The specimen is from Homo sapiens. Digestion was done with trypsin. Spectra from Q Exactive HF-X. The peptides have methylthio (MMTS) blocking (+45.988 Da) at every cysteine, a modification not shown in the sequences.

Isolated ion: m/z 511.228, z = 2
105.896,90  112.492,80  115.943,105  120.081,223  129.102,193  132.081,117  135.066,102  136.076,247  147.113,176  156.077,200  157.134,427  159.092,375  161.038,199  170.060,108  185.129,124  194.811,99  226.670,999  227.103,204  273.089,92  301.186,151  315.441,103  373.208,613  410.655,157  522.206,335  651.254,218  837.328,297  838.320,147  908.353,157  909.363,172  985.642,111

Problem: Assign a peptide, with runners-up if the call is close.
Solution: IAWECPEK
Chance of being right: 0.99

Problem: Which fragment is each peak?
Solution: y3 373.208, a2 157.134, imm. W 159.092, y4 522.206, y6 837.328, y5 651.254, int(PE) 227.103, y1-H2O 129.102, y1 147.113, y6-NH3²⁺ 410.655, b2 185.129

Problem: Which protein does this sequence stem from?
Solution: (E3-independent) E2 ubiquitin-conjugating enzyme (UBE2O, Q9C0C9), residues 366 to 373.

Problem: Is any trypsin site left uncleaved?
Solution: Count: 0.

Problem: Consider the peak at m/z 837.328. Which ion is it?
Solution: m/z 837.328 is assigned as y6, that is, the last 6 residues (WECPEK), charge 1+.

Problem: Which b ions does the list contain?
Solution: b2.